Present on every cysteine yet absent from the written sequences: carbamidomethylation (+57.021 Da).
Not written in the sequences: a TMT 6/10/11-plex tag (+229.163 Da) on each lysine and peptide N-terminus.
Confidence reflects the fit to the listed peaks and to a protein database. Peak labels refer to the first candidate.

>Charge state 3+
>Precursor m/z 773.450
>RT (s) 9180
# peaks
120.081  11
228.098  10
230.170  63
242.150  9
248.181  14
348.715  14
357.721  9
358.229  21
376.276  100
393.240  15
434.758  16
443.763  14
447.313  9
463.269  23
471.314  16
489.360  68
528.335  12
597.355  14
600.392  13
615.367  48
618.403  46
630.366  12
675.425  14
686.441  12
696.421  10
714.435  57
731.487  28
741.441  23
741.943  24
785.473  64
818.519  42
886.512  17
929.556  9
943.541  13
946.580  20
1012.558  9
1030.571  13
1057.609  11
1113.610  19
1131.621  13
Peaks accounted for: 376.276 is y1, 489.360 is y2, 618.403 is y3, 731.487 is y4, 818.519 is y5, 946.580 is y6, 358.229 is b1, 471.314 is b2, 528.335 is b3, 615.367 is b4, 714.435 is b5, 785.473 is b6, 886.512 is b7, 943.541 is b8, 1030.571 is b9, 1131.621 is b10, 600.392 is y3-H2O, 929.556 is y6-NH3, 1057.609 is y7-NH3, 597.355 is b4-H2O, 696.421 is b5-H2O, 1012.558 is b9-H2O, 1113.610 is b10-H2O, 686.441 is a5, 242.150 is internal LQ, 230.170 is tag ion
Likeliest peptide: QLGSVATGSTLQQSLELK
Probability correct: 99%
PTMs: only the fixed ones
Theoretical neutral mass: 2317.3259 Da
Explained intensity: 78%
Bond coverage: 16 of 17
From protein: Gamma-tubulin complex component 2 (TUBGCP2, Q9BSJ2)
Location: 140-157
Organism: Homo sapiens
Neutral mass: 2317.328 Da

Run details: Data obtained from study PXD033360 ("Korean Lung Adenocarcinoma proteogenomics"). Sample origin: Homo sapiens. The sample: material: lung tissue; clinical group: never-smoker lung adenocarcinoma without EGFR or ALK alteration; extract: tryptic peptides, high-pH reversed-phase fraction, global proteome; fraction: 5. The protease used was trypsin. Mass spectrometer: Q Exactive. Fragmentation method: HCD.